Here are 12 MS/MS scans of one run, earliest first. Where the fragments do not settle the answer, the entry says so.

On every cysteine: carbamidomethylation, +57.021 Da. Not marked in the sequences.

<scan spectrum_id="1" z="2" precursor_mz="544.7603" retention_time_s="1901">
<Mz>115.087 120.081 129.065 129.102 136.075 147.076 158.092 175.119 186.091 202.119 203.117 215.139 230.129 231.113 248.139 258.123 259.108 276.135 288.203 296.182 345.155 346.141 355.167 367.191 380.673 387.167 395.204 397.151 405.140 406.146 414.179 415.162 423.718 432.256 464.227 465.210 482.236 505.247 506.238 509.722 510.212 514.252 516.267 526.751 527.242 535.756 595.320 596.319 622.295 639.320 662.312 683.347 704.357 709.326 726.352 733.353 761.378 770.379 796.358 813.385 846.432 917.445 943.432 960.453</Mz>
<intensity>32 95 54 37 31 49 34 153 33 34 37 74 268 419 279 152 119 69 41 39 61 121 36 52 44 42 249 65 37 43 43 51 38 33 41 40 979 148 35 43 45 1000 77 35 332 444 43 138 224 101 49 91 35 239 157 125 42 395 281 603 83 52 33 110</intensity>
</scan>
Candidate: QFSSR(cit)SGYR [probable]
Explained peaks: 482.24 -> y4, 813.39 -> y7, 535.76 -> precursor-H2O(2+), 796.36 -> y7-NH3, 248.14 -> a2, 395.20 -> y3, 709.33 -> y6-NH3, 622.30 -> y5-NH3, 726.35 -> y6, 175.12 -> y1, 258.12 -> b2-H2O, 346.14 -> b3-NH3, 259.11 -> b2-NH3, 960.45 -> y8, 639.32 -> y5, 120.08 -> F immonium, 276.14 -> b2, 345.16 -> b3-H2O, 464.23 -> y4-H2O, 465.21 -> y4-NH3, 355.17 -> y6-NH3(2+), 158.09 -> y1-NH3, 943.43 -> y8-NH3, 136.08 -> Y immonium

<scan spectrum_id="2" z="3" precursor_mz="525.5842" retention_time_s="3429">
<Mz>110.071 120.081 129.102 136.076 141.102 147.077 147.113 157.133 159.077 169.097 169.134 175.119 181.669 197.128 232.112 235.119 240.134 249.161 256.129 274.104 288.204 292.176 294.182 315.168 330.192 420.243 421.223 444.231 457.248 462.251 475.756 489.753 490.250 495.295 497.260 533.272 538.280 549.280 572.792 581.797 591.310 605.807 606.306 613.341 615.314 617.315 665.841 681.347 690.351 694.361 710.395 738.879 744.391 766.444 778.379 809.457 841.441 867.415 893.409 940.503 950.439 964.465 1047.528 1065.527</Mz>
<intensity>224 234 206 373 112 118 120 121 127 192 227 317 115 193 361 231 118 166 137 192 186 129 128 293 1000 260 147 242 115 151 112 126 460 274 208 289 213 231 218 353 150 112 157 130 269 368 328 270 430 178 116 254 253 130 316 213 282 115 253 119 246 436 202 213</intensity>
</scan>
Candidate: CVNVHPGFNPYNR at M+1 [uncertain]
Explained peaks: 964.47 -> y8, 136.08 -> Y immonium, 232.11 -> a2, 175.12 -> y1, 893.41 -> b8-H2O, 120.08 -> F immonium, 549.28 -> y4, 110.07 -> H immonium, 867.42 -> y7

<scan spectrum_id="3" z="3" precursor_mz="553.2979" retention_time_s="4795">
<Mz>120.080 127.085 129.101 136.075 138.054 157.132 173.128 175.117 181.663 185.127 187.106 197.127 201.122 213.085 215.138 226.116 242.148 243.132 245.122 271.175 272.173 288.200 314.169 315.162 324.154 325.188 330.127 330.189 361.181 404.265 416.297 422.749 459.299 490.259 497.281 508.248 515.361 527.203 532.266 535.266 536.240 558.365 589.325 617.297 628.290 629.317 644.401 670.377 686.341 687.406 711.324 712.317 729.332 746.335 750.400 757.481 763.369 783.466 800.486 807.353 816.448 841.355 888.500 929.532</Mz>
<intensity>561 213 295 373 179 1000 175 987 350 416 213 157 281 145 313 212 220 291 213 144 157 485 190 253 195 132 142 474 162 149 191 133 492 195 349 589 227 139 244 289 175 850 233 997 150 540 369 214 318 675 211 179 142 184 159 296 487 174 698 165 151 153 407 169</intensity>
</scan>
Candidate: ALEEANTELEVK(carb)IR [probable]
Explained peaks: 157.13 -> a2, 175.12 -> y1, 558.37 -> y4, 800.49 -> y6, 687.41 -> y5, 459.30 -> y3, 288.20 -> y2, 185.13 -> b2, 670.38 -> y5-NH3, 711.32 -> b7-H2O, 314.17 -> b3, 712.32 -> b7-NH3, 783.47 -> y6-NH3, 929.53 -> y7, 841.36 -> b8-NH3, 628.29 -> b6, 271.18 -> y2-NH3, 330.13 -> int(EEA), 729.33 -> b7

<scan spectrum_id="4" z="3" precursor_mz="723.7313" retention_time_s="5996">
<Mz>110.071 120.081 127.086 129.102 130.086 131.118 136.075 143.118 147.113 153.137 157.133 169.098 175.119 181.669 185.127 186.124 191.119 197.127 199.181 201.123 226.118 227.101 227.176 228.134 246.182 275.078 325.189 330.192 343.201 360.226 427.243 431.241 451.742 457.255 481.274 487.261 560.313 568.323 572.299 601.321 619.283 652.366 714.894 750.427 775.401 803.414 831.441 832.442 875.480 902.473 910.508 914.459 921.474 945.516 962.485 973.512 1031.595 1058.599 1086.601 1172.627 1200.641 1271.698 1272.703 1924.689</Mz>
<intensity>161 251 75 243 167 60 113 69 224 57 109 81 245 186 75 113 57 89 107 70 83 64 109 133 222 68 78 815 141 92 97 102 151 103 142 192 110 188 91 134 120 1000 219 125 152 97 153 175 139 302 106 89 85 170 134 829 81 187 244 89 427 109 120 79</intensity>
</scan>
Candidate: LIAAHLMDPAPQPSQLRPGR at M+1 [probable]
Explained peaks: 652.37 -> y12(2+), 175.12 -> y1, 568.32 -> y10(2+), 110.07 -> H immonium, 775.40 -> y14(2+), 227.18 -> b2, 199.18 -> a2

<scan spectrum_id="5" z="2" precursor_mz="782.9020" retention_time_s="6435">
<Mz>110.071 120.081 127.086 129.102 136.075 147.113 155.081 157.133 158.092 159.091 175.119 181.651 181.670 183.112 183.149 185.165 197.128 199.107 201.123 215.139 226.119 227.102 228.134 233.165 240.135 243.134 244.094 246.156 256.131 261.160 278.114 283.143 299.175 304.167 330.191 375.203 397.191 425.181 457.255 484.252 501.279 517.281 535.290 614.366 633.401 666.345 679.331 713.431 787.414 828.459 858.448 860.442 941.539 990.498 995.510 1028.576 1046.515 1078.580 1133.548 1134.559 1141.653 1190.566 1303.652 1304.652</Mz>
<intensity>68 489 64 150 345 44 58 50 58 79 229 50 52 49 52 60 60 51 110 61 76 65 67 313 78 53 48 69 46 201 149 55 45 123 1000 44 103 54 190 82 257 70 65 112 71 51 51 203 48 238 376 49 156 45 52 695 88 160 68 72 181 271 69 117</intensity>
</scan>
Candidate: LFIGSGMPTGLWER at M+1 [secure]
Explained peaks: 120.08 -> F immonium, 858.45 -> y7, 233.17 -> a2, 1190.57 -> y11, 175.12 -> y1, 261.16 -> b2, 304.17 -> y2, 1304.65 -> y12 isotope, 1046.52 -> y9, 159.09 -> W immonium, 1134.56 -> y10 isotope, 1303.65 -> y12, 1133.55 -> y10, 158.09 -> y1-NH3, 256.13 -> int(PTG)

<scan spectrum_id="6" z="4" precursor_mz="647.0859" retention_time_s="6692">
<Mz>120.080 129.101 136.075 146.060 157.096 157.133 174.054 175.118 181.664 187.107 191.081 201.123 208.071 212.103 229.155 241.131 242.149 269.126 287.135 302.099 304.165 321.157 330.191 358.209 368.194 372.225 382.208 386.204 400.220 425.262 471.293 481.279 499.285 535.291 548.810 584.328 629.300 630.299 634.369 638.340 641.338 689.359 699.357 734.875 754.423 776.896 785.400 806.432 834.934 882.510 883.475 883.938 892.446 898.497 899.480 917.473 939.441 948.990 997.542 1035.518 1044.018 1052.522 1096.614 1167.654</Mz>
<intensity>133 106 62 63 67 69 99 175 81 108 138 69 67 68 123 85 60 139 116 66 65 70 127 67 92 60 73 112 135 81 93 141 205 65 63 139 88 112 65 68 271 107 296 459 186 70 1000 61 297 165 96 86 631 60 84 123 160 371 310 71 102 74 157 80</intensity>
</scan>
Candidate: VGGTALW(kyn)LDVTADDAVDKISEHLR [probable]
Explained peaks: 785.40 -> y14(2+), 892.45 -> y16(2+), 734.88 -> y13(2+), 948.99 -> y17(2+), 997.54 -> y8, 834.93 -> y15(2+), 699.36 -> y12(2+), 641.34 -> y5, 499.29 -> b6, 754.42 -> y6, 175.12 -> y1, 882.51 -> y7, 1096.61 -> y9, 481.28 -> b6-H2O, 584.33 -> y10(2+), 917.47 -> b9, 287.14 -> int(GGTA), 386.20 -> b5, 689.36 -> b7, 129.10 -> a2, 1044.02 -> y18(2+), 471.29 -> a6, 368.19 -> b5-H2O, 883.94 -> y16-NH3(2+), 425.26 -> y3, 1167.65 -> y10, 1035.52 -> y18-NH3(2+), 201.12 -> int(VT), 358.21 -> a5, 157.10 -> b2, 302.10 -> int(ADD), 304.17 -> int(LW(kyn)), 548.81 -> y9(2+)

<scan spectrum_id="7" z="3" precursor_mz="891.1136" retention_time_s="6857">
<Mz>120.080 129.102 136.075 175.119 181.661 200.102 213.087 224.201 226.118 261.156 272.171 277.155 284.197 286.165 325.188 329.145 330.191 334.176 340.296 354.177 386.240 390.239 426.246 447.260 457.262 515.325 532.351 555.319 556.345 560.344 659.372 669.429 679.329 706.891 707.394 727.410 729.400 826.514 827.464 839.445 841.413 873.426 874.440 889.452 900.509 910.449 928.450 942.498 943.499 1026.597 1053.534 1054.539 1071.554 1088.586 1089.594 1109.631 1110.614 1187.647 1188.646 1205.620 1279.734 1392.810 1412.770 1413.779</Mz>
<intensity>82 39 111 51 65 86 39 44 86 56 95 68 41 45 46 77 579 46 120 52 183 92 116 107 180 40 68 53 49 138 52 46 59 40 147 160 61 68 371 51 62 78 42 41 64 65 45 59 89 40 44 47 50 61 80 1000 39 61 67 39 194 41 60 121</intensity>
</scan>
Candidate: SHLAGDFLSYYDQFTQQIVAPAAK at M+1 [favoured]
Explained peaks: 386.24 -> y4, 136.08 -> Y immonium, 120.08 -> F immonium, 910.45 -> b9-H2O, 841.41 -> b8, 556.35 -> y6, 669.43 -> y7, 928.45 -> b9, 1026.60 -> y10, 129.10 -> y1-H2O

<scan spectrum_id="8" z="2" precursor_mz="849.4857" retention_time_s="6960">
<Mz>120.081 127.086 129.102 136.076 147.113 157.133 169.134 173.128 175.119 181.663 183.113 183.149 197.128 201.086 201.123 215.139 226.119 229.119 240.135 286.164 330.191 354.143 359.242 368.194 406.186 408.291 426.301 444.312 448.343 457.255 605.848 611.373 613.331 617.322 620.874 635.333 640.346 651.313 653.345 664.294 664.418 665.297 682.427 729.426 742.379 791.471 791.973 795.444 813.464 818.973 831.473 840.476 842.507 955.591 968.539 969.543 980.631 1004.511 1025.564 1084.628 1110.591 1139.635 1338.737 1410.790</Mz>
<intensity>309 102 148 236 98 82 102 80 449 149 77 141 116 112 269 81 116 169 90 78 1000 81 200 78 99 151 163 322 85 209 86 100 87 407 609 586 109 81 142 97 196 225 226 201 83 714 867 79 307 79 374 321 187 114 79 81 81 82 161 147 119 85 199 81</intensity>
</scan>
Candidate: DILDREILGIAEAIR at M+1 [secure]
Explained peaks: 791.97 -> y14(2+) isotope, 791.47 -> y14(2+), 620.87 -> y11(2+), 175.12 -> y1, 840.48 -> precursor-NH3(2+), 201.12 -> a2, 729.43 -> y7, 359.24 -> y3, 1338.74 -> b12, 842.51 -> y8, 229.12 -> b2, 1025.56 -> b9, 1084.63 -> y10, 955.59 -> y9, 613.33 -> b5, 742.38 -> b6, 969.54 -> b8 isotope, 968.54 -> b8

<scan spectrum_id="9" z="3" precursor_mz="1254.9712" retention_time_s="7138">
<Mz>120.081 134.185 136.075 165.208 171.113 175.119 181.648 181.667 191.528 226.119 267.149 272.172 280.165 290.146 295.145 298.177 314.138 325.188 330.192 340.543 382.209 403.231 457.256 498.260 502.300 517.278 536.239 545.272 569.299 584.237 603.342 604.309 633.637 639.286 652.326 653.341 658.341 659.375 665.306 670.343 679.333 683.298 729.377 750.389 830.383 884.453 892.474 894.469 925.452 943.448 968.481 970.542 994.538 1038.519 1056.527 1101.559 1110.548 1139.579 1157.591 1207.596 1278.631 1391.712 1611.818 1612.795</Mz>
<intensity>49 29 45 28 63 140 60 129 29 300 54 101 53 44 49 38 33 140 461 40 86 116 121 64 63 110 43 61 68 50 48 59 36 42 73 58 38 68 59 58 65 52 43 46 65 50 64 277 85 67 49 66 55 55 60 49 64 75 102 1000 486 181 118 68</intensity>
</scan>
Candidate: FFGTYDVLLTPTVAEATPQVGYLAPTDYQTVLDR at M+1 [secure]
Explained peaks: 1207.60 -> y10, 1278.63 -> y11, 226.12 -> int(PQ), 894.47 -> y7, 1391.71 -> y12, 175.12 -> y1, 325.19 -> int(PQV), 1611.82 -> y14, 403.23 -> y3, 1157.59 -> b10, 382.21 -> int(PQVG), 925.45 -> b8-H2O, 1139.58 -> b10-H2O, 943.45 -> b8, 830.38 -> b7, 1110.55 -> y9, 498.26 -> int(PTVAE), 171.11 -> int(VA), 502.30 -> y4, 545.27 -> int(PQVGY), 1056.53 -> b9, 604.31 -> y10(2+), 1038.52 -> b9-H2O, 267.15 -> a2, 280.17 -> int(PTV-H2O), 295.15 -> b2, 968.48 -> y17(2+), 120.08 -> F immonium, 603.34 -> y5, 136.08 -> Y immonium, 290.15 -> y2, 298.18 -> int(PTV), 314.14 -> int(PTD)

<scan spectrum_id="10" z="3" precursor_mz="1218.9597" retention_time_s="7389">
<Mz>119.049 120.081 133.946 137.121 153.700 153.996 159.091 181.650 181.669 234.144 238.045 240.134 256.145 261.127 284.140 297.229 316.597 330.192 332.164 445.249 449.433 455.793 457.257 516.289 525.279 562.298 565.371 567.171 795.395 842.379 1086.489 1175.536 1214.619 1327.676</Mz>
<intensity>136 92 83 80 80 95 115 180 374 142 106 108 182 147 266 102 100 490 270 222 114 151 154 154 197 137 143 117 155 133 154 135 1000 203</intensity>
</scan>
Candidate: M(ox)IALLAPGQGSQTEGMLSPWLQLPGAADQIAAWSK at M+2 [uncertain]
Explained peaks: 1214.62 -> y12, 332.16 -> b3, 445.25 -> b4, 525.28 -> int(PWLQ), 261.13 -> b2, 565.37 -> b6-CH4SO, 234.14 -> y2, 562.30 -> y5, 159.09 -> W immonium

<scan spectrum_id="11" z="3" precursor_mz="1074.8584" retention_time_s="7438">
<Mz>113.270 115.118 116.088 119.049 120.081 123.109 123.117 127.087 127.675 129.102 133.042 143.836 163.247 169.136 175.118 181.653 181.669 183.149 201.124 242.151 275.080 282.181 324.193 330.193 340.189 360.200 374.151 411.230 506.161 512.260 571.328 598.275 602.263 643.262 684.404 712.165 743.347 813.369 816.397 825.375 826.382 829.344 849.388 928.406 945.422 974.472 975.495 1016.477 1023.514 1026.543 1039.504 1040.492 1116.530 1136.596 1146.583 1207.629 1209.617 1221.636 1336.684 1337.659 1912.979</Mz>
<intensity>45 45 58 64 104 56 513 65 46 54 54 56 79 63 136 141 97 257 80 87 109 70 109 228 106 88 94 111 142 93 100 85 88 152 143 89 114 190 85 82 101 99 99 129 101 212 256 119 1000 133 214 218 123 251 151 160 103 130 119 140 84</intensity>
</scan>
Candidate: QIVM(ox)GDADVAVCGGVEGPIEALPIAAFSMMR at M+2 [probable]
Explained peaks: 1023.51 -> y9, 1136.60 -> y10, 813.37 -> y7, 1207.63 -> y11, 175.12 -> y1, 928.41 -> b9-NH3, 1336.68 -> y12, 1016.48 -> b10, 275.08 -> int(CGG), 324.19 -> b3-NH3, 340.19 -> int(PIE), 120.08 -> F immonium, 945.42 -> b9, 829.34 -> b8-NH3, 374.15 -> int(VCGG), 512.26 -> y9(2+), 242.15 -> b2, 282.18 -> int(ALP), 133.04 -> C(cam) immonium

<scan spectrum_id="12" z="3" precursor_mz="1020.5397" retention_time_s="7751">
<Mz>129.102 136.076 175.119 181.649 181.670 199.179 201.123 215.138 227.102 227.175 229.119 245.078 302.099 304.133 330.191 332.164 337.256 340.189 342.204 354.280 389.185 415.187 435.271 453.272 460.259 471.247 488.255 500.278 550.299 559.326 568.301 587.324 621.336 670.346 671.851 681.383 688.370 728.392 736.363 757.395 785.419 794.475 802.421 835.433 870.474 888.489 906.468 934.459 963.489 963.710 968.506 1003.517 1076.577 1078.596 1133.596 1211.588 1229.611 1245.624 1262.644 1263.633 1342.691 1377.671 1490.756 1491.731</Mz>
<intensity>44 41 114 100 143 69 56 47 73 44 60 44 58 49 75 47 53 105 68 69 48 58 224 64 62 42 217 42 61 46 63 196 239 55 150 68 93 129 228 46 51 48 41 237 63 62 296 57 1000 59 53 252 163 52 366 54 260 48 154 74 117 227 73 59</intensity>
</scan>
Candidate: LAM(ox)GVVTSIDPEILLLDEGIGAVDADFLR at M+1 [secure]
Explained peaks: 963.49 -> y9, 1133.60 -> y11, 906.47 -> y8, 1229.61 -> b12, 1003.52 -> b10, 621.34 -> y5, 835.43 -> y7, 736.36 -> y6, 1377.67 -> y13, 435.27 -> y3, 488.26 -> b5, 587.32 -> b6, 1076.58 -> y10, 1262.64 -> y12, 1342.69 -> b13, 175.12 -> y1, 340.19 -> int(PEI), 688.37 -> b7, 227.10 -> int(PE), 1490.76 -> y14, 199.18 -> int(IL-CO), 342.20 -> int(LLD), 453.27 -> int(PEIL), 870.47 -> b9-H2O, 888.49 -> b9, 460.26 -> a5, 550.30 -> y4, 229.12 -> int(ID), 302.10 -> int(DEG), 201.12 -> int(VT), 1211.59 -> b12-H2O, 304.13 -> int(M(ox)GV), 389.19 -> b4, 1245.62 -> y12-NH3, 332.16 -> b3, 757.40 -> b8-H2O, 559.33 -> a6, 227.18 -> int(IL), 245.08 -> int(DE), 471.25 -> int(LLDE), 802.42 -> y15(2+)

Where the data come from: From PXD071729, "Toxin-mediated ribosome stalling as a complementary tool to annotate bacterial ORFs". Source organism: Mycobacterium tuberculosis H37Rv. Proteins were digested with trypsin. Instrument: Orbitrap Eclipse.